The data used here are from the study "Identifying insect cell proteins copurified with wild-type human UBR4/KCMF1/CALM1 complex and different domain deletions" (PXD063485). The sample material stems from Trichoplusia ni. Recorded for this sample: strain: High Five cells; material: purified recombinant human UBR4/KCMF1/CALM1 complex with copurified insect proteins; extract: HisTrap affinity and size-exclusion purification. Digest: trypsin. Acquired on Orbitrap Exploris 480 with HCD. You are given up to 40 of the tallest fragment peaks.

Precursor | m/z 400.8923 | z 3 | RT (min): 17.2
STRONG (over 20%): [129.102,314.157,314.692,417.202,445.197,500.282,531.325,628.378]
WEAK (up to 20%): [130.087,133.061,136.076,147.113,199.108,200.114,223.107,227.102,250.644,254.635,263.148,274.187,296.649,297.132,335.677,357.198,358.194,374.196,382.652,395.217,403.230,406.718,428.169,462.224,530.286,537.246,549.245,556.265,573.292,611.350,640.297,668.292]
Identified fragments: y1 +K = 147.113, y4 +EVR = 531.325, y5 +P = 628.378, y5 2+ = 314.692, b1 +[+43.0058]-R = 200.114, b2 +N = 314.157, b3 +M = 445.197, b4 +K = 573.292, b5 2+ +P = 335.677, y1-H2O = 129.102, y1-NH3 = 130.087, y5-NH3 = 611.350, b2-NH3 = 297.132, b3-NH3 = 428.169, b4-NH3 = 556.265, a3 = 417.202, precursor-NH3 3+ = 395.217, PE-CO internal = 199.108, PE internal = 227.102, MKP internal = 357.198
Interpretation: [+43.0058]-RNMKPEVRK
Match probability: 90%
Competing matches: none in contention
Calculated monoisotopic mass: 1199.6557 Da
Precursor error: -0.5 ppm
Explained intensity: 73%
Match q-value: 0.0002
Protein: Large ribosomal subunit protein eL24 (LOC113500785, A0A7E5WBC6)
Residues: 94-102
Taxon: Trichoplusia ni